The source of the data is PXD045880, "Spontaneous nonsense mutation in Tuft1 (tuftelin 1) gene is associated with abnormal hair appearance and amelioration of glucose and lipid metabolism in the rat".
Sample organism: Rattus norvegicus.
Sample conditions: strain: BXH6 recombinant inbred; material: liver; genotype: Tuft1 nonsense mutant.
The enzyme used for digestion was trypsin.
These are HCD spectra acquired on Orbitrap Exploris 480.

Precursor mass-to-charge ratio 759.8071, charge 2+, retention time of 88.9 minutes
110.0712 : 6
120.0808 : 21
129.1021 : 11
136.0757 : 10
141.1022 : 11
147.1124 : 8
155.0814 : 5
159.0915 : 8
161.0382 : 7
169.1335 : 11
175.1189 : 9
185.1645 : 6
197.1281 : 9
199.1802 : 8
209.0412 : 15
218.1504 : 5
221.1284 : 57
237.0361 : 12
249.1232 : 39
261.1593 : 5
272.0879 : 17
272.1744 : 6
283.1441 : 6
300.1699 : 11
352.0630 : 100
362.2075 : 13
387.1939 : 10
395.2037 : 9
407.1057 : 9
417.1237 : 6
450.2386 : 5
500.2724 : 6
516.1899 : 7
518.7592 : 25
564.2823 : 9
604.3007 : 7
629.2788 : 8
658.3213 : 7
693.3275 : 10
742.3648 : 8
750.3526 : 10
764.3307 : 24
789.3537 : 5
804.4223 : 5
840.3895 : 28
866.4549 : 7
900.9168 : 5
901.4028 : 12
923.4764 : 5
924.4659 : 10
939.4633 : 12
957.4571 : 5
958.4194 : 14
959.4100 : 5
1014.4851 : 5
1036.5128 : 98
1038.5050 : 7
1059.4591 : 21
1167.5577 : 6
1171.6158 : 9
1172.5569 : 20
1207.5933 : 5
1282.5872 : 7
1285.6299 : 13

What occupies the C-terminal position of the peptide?
The residue is lysine (K).

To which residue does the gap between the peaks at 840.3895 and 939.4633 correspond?
The separation is 99.0738, consistent with valine (V) at residue mass 99.0684.

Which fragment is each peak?
y1+ (147.1124); y4+ (450.2386); y5+ (564.2823); y6+ (693.3275); y7+ (840.3895); y8+ (939.4633); y9+ (1036.5128); y9++ (518.7592); y10+ (1167.5577); y11+ (1282.5872); b2+ (237.0361); b3+ (352.0630); y1-H2O+ (129.1021); a2+ (209.0412); internal PV-CO (169.1335); internal PV (197.1281); internal PVFENA (658.3213); Imm-F (120.0808)

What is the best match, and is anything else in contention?
SC(+45.99)DMPVFENAMTK [0.99]